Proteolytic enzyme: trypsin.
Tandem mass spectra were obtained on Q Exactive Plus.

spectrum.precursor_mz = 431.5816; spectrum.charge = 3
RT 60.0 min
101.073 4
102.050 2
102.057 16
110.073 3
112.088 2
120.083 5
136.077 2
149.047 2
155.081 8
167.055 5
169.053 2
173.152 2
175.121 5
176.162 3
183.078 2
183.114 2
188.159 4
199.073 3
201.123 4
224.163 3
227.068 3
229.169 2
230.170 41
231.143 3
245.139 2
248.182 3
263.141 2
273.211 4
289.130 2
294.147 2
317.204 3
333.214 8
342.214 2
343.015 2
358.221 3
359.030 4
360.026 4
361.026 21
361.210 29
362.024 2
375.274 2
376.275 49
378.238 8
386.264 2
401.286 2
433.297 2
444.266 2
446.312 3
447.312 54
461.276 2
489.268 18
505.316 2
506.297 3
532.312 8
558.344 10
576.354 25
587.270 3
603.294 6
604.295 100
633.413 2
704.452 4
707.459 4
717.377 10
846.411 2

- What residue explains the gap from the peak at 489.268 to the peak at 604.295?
  The spacing of 115.027 matches aspartate (D), whose residue mass is 115.027.

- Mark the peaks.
  376.28 (y1+), 447.31 (y2+), 224.16 (y2++), 576.35 (y3+), 361.21 (b1+), 489.27 (b2+), 604.30 (b3+), 717.38 (b4+), 558.34 (y3-H2O+), 587.27 (b3-NH3+), 333.21 (a1+), 461.28 (a2+), 230.17 (tag ion)

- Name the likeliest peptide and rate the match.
  - [+229.1629]-MQDLEAK[+229.1629] (firm)

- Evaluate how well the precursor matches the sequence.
  From the calculated m/z, 431.5810, an error of +1.4 ppm follows.

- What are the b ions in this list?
  b1, b2, b3 and b4.

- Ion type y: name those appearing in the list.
  y1, y2 and y3.

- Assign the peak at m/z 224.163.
  Peak at m/z 224.163, assigned y2++: the last 2 residues (AK), charge 2+.